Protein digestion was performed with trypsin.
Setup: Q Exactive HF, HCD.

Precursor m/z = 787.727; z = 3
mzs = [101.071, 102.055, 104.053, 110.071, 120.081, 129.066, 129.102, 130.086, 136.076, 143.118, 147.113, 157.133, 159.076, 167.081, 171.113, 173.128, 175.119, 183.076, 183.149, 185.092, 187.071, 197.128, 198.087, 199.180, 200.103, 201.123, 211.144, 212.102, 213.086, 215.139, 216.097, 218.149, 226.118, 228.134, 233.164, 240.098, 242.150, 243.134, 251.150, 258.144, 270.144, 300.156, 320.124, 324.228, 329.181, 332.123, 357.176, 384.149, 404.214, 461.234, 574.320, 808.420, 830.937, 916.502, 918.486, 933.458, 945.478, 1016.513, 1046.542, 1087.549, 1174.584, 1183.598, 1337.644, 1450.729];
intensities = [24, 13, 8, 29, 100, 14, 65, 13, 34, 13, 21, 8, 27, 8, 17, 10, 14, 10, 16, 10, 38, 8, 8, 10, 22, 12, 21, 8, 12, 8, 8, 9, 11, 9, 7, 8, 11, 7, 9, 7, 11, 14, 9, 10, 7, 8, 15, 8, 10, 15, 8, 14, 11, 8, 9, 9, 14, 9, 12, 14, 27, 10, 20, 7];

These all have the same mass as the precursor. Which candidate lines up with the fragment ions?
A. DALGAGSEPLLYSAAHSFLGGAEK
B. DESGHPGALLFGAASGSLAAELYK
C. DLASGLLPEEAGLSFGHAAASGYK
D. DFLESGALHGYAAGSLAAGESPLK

Candidate A.

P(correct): 99%
Assignments:
* 101.071 = internal GA-CO
* 102.055 = imm E
* 110.071 = imm H
* 120.081 = imm F
* 129.066 = internal GA
* 129.102 = y1-H2O
* 130.086 = y1-NH3
* 136.076 = imm Y
* 143.118 = internal LG-CO
* 147.113 = y1
* 159.076 = a2
* 171.113 = internal LG
* 183.149 = internal PL-CO
* 187.071 = b2
* 198.087 = internal AGS-H2O
* 211.144 = internal PL
* 216.097 = internal AGS
* 228.134 = internal LGG
* 242.150 = internal ALG
* 258.144 = y2-H2O
* 300.156 = b3
* 324.228 = internal PLL
* 329.181 = y3-H2O
* 357.176 = b4
* 404.214 = y4
* 461.234 = y5
* 574.320 = y6
* 808.420 = y8
* 830.937 = y16 2+
* 945.478 = y9
* 1016.513 = y10
* 1087.549 = y11
* 1174.584 = y12
* 1337.644 = y13
* 1450.729 = y14